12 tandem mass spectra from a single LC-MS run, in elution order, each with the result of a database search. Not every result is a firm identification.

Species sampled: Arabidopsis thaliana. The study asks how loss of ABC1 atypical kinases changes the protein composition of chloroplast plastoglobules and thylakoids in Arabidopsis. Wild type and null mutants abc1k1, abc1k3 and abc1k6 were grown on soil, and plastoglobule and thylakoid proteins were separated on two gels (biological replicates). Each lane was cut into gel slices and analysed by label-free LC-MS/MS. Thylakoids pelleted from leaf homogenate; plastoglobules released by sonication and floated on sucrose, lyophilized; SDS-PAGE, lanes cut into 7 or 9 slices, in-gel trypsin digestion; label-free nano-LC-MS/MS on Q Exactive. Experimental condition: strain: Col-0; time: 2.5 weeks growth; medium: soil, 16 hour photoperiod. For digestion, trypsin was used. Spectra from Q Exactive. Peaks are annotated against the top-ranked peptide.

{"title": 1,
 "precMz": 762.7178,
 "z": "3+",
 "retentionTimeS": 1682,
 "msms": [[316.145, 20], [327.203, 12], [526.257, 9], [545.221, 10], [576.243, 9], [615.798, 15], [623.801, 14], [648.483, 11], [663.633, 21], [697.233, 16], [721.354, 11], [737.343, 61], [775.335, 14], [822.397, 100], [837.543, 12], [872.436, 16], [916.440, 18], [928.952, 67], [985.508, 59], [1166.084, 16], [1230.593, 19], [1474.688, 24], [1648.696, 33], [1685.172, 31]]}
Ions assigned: 316.15 b3; 327.20 VLN internal; 526.26 b5-NH3; 545.22 y4-NH3; 615.80 y10(2+); 737.34 y13(2+); 822.40 y15(2+); 916.44 y7; 928.95 y17(2+); 985.51 y18(2+); 1230.59 y10
Best hit: SEVLNVAVGADGEKPKEEEER selected as M+1, good, 90%
Calculated mass: 2284.1183 Da
Matched intensity: 63%
Cleavages seen: 6 of 20
Observed mass: 2285.132 Da (M+1 peak)

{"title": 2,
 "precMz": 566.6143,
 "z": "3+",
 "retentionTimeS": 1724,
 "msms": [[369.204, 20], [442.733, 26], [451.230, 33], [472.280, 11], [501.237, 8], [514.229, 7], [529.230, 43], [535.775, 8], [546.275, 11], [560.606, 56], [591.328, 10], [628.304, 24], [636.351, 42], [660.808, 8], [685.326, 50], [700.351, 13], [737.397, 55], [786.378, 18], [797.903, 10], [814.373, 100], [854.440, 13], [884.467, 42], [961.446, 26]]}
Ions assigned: 369.20 y5(2+); 442.73 y6(2+); 451.23 y3; 529.23 b4; 535.78 y8(2+); 560.61 precursor-H2O(3+); 628.30 b5; 636.35 y4; 685.33 b6; 737.40 y5; 786.38 a7; 814.37 b7; 884.47 y6; 961.45 b8
Best hit: NREEVGEFTK(cam)FER, fair, 75%
Observed mass: 1696.821 Da

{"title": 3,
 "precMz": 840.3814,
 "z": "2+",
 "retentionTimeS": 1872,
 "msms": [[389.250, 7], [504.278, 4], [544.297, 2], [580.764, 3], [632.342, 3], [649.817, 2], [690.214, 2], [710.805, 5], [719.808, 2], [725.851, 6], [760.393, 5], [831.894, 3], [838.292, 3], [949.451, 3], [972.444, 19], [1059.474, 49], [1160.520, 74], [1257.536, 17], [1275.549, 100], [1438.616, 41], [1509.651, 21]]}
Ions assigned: 389.25 y3; 504.28 y4; 580.76 y10(2+); 632.34 y5; 710.81 y12-H2O(2+); 719.81 y12(2+); 760.39 y6; 972.44 y8; 1059.47 y9; 1160.52 y10; 1257.54 y11-H2O; 1275.55 y11; 1438.62 y12; 1509.65 y13
Best hit: GLAYDTSD(-h2o)DQQDITR, tentative, 45% or GLAYDTSDD(-h2o)QQDITR, tentative, 45%
Positional isomers that this scan does not fully resolve.
Observed mass: 1678.748 Da

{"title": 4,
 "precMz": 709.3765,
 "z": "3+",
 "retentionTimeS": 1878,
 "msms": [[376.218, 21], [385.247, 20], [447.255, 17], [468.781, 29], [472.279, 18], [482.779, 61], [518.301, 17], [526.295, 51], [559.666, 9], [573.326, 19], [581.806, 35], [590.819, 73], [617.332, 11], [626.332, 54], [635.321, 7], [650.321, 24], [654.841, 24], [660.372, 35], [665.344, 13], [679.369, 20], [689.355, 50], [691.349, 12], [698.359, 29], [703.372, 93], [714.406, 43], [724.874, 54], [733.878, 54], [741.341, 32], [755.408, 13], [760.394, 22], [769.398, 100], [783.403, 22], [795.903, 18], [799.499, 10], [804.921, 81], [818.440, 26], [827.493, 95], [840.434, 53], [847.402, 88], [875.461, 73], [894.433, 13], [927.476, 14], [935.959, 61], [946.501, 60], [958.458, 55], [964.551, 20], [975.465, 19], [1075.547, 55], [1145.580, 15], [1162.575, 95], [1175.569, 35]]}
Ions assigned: 376.22 y3; 447.26 y4; 472.28 K(me)SLE internal; 482.78 b8(2+); 518.30 y5; 526.30 b9(2+); 581.81 b10-H2O(2+); 590.82 b10(2+); 617.33 b11-H2O(2+); 626.33 b11(2+); 650.32 y14(2+); 654.84 b12(2+); 660.37 y7; 689.36 b13-H2O(2+); 698.36 b13(2+); 703.37 precursor-H2O(3+); 714.41 b6; 724.87 b14-H2O(2+); 733.88 b14(2+); 760.39 b15-H2O(2+); 769.40 b15(2+); 795.90 b16-H2O(2+); 799.50 a7; 804.92 b16(2+); 818.44 y9; 827.49 b7; 840.43 b17(2+); 875.46 y10; 935.96 y19(2+); 946.50 y11; 964.55 b8; 1075.55 y12; 1162.58 y13
Best hit: LK(me)SLEELHSEAGSAAAAATQK, fair, 65% or LKSLEE(me)LHSEAGSAAAAATQK, speculative, 10% or LKSLE(me)ELHSEAGSAAAAATQK, speculative, 10%
Positional isomers that this scan does not fully resolve.
Observed mass: 2125.108 Da

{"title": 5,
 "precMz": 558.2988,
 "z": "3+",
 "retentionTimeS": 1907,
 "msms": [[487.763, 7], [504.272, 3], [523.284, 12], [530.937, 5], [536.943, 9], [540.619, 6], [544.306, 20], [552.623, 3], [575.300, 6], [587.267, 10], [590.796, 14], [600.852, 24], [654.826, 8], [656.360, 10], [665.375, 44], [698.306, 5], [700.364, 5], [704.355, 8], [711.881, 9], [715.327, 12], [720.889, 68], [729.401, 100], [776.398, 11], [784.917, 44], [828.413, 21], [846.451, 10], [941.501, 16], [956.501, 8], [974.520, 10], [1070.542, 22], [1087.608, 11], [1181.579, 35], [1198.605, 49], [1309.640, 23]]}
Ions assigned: 487.76 y8(2+); 504.27 y4; 544.31 y9(2+); 552.62 precursor-NH3(3+); 575.30 y5; 600.85 y10(2+); 656.36 y11-H2O(2+); 665.38 y11(2+); 704.36 y6; 720.89 y12-NH3(2+); 729.40 y12(2+); 784.92 y13-NH3(2+); 846.45 y7; 956.50 y8-H2O; 974.52 y8; 1087.61 y9
Best hit: SQQELLQK(me)EAEDLK, tentative, 55% or SQQELLQKE(me)AEDLK, speculative, 30%
Positional isomers that this scan does not fully resolve.
Observed mass: 1671.875 Da

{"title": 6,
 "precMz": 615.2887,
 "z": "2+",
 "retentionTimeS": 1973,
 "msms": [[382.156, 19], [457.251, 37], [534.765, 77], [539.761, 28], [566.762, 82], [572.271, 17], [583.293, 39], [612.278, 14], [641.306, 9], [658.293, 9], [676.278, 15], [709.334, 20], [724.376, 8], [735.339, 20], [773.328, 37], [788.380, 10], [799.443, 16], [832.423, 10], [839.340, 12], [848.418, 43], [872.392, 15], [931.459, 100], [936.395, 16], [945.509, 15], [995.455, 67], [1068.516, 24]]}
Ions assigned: 382.16 b3; 457.25 y3; 534.77 y8-CH4SO(2+); 566.76 y8(2+); 572.27 y4; 583.29 precursor-CH4SO(2+); 658.29 b5; 709.33 b6-CH4SO; 735.34 y5; 773.33 b6; 848.42 y6; 872.39 b7-CH4SO; 931.46 y7-CH4SO; 936.40 b7; 995.46 y7; 1068.52 y8-CH4SO
Best hit: PHM(ox)LYDYFK, firm, 99%
Calculated mass: 1228.5587 Da
Matched intensity: 82%
Cleavages seen: 7 of 8
Observed mass: 1228.563 Da

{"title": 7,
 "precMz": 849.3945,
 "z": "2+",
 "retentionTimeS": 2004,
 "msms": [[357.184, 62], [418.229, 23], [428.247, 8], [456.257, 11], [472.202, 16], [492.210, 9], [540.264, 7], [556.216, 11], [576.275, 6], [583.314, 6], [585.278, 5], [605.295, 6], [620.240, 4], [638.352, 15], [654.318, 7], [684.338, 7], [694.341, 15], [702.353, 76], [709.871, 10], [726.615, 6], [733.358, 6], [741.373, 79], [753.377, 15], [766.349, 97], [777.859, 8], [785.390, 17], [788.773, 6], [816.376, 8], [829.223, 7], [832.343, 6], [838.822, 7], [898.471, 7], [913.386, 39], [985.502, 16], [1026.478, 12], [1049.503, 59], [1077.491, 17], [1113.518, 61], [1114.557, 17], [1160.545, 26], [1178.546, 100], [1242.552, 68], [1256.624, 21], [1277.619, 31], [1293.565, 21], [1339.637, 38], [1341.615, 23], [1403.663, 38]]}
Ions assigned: 472.20 DQVE internal; 556.22 y4; 585.28 b5; 620.24 PLM(diox)DM internal; 654.32 b6-H2O; 766.35 y6; 785.39 b7; 913.39 y7; 1026.48 y8; 1049.50 y9-CH4SO; 1113.52 y9; 1178.55 y10-CH4SO; 1242.55 y10; 1277.62 y11-CH4SO; 1341.62 y11
Best hit: IDQVESLM(ox)PLM(diox)DMK, tentative, 45% or IDQVESLM(ox)PLMDM(diox)K, tentative, 40%
Positional isomers that this scan does not fully resolve.
Observed mass: 1696.774 Da

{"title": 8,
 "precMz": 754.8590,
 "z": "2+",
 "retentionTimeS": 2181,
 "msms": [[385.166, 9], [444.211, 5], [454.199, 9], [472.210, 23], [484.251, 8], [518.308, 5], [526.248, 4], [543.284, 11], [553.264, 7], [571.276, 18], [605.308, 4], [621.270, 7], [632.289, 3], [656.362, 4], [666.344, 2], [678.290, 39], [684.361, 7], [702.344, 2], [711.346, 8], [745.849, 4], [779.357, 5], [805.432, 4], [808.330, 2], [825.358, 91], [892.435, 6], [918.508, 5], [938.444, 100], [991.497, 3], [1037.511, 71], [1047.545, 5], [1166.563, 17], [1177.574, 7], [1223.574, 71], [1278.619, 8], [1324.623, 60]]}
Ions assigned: 444.21 a5; 454.20 b5-H2O; 472.21 b5; 553.26 b6-H2O; 571.28 b6; 621.27 y5; 656.36 a7; 666.34 b7-H2O; 678.29 y6; 684.36 b7; 702.34 y13-H2O(2+); 711.35 y13(2+); 745.85 precursor-H2O(2+); 808.33 y7-NH3; 825.36 y7; 938.44 y8; 1037.51 y9; 1166.56 y10; 1223.57 y11; 1324.62 y12
Best hit: SPTGEVIFGGET(fo)MR, fair, 80%
Observed mass: 1507.703 Da

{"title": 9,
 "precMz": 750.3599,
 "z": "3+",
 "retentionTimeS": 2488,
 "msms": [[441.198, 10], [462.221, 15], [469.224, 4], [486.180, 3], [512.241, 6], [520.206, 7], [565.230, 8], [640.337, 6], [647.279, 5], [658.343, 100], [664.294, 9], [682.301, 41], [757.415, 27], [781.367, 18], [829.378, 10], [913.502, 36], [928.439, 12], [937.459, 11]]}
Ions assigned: 486.18 y4; 565.23 b5; 664.29 b6; 682.30 y6; 781.37 y7; 937.46 y9
Best hit: TSDNFVYVASEVGVVPVDEAK with an aluminium ion in place of three protons (+23.958 Da); the site is not settled, tentative, 40%
Observed mass: 2248.058 Da

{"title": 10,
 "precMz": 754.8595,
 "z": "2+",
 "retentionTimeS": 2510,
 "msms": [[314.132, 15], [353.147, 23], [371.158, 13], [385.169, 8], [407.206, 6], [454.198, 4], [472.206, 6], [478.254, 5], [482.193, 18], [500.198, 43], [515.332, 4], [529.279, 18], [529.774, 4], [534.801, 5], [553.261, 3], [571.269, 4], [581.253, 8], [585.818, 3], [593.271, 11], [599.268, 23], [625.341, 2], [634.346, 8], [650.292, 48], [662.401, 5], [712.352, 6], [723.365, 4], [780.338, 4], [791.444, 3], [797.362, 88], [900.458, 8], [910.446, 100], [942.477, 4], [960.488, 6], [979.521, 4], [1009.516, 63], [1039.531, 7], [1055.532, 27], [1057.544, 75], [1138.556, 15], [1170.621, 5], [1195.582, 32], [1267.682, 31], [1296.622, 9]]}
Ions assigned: 314.13 b3; 353.15 b4-H2O; 371.16 b4; 385.17 PTGE internal; 407.21 y3; 472.21 a5; 482.19 b5-H2O; 500.20 b5; 571.27 a6; 581.25 b6-H2O; 593.27 y5; 599.27 b6; 650.29 y6; 712.35 b7; 780.34 y7-NH3; 797.36 y7; 910.45 y8; 1009.52 y9; 1138.56 y10; 1195.58 y11; 1296.62 y12
Best hit: (fo)-SPTGEVIFGGETMR, fair, 75% or S(fo)PTGEVIFGGETMR, speculative, 15%
Positional isomers that this scan does not fully resolve.
Protein: Photosystem II CP43 reaction center protein (psbC, P56778)
Observed mass: 1507.704 Da

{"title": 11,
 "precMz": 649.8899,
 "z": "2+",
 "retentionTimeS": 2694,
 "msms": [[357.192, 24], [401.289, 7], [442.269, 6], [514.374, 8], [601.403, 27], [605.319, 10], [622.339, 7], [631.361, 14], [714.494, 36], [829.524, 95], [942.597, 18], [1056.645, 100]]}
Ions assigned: 401.29 y3; 514.37 y4; 601.40 y5; 714.49 y6; 829.52 y7; 942.60 y8; 1056.65 y9
Best hit: LENIDLSLLLR, firm, 99%
Calculated mass: 1297.7606 Da
Matched intensity: 83%
Cleavages seen: 7 of 10
Observed mass: 1297.765 Da

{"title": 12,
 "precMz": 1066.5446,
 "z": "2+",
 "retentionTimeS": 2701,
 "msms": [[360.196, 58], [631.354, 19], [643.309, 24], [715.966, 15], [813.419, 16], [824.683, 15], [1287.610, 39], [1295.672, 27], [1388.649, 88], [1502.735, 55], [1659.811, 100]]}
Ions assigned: 360.20 b3; 631.35 b6; 643.31 y5; 813.42 y7; 1287.61 y11; 1388.65 y12; 1659.81 y15
Best hit: IVM(ox)IGTLTGAQW(diox)GLYDAFK, speculative, 35%
Observed mass: 2131.075 Da